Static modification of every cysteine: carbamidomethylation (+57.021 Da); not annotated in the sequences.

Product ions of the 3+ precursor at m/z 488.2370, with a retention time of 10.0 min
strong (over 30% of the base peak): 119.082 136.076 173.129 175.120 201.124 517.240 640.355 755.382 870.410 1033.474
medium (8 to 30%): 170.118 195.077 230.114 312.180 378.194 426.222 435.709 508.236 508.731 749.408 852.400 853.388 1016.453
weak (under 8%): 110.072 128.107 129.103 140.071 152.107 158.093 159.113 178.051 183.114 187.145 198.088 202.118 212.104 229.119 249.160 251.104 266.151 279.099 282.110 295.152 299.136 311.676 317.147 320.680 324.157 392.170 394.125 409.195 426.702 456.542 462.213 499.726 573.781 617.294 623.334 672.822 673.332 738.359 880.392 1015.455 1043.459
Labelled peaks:
175.120: y1 +R
312.180: y2 +H
426.222: y3 +N
640.355: y4 +K[hydroxyisobutyryl]
320.680: y4²⁺
755.382: y5 +D
378.194: y5²⁺
870.410: y6 +D
435.709: y6²⁺
1033.474: y7 +Y
517.240: y7²⁺
573.781: y8²⁺ +I
617.294: y9²⁺ +S
230.114: b2 +TQ
317.147: b3 +S
158.093: y1-NH3
295.152: y2-NH3
409.195: y3-NH3
623.334: y4-NH3
738.359: y5-NH3
852.400: y6-H2O
853.388: y6-NH3
426.702: y6-H2O²⁺
1015.455: y7-H2O
1016.453: y7-NH3
508.236: y7-H2O²⁺
508.731: y7-NH3²⁺
212.104: b2-H2O
299.136: b3-H2O
202.118: a2
173.129: internal SI-CO
183.114: internal SI-H2O
201.124: internal SI
251.104: internal YD-CO
279.099: internal YD
394.125: internal YDD
110.072: immonium H
136.076: immonium Y
Best hit: TQSIYDDK[hydroxyisobutyryl]NHR - high
Modifications: hydroxyisobutyrylation on K8 | Monoisotopic mass: 1461.6848 Da | Share of listed intensity explained: 78% | Observed mass: 1461.689 Da

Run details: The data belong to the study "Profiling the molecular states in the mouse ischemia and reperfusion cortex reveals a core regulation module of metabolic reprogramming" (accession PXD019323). This sample is of Mus musculus origin. Digest: trypsin. MS2 spectra: HCD, acquired on Q Exactive Plus.